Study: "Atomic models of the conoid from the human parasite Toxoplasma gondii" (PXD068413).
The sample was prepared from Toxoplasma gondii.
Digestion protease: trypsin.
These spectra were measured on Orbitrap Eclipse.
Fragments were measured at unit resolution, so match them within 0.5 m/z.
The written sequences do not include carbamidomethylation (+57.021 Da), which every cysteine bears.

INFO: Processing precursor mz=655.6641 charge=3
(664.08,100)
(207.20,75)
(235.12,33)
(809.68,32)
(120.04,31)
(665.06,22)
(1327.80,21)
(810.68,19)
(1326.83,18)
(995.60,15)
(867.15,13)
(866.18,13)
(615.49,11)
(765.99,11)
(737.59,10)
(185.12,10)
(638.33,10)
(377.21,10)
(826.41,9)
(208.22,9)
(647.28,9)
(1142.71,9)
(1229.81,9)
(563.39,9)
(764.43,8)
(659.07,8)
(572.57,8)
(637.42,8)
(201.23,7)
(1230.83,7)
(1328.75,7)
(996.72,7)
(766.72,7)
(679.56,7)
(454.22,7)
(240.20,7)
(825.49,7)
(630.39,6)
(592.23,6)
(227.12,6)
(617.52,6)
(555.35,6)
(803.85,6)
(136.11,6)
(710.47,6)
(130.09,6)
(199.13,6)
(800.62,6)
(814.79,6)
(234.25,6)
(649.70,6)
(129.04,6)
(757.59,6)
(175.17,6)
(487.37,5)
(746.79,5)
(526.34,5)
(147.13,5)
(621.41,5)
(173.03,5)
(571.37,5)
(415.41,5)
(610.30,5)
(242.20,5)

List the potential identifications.
SFLSGFPSFGLFDKNSSK (confident)

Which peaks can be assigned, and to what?
F immonium	120.04
y(1)-NH3	130.09
y(1)	147.13
a(2)	207.20
y(2)	234.25
b(2)	235.12
y(5)	563.39
y(11)++	615.49
b(6)-H2O	621.41
y(12)++	664.08
y(13)++	737.59
y(14)++ or b(14)++	765.99
y(15)-H2O++	800.62
y(15)++	809.68
y(7)	825.49
y(16)++	866.18
y(9)	995.60
y(9) 13C	996.72
y(10)	1142.71
y(11)	1229.81
y(11) 13C	1230.83
y(12)	1326.83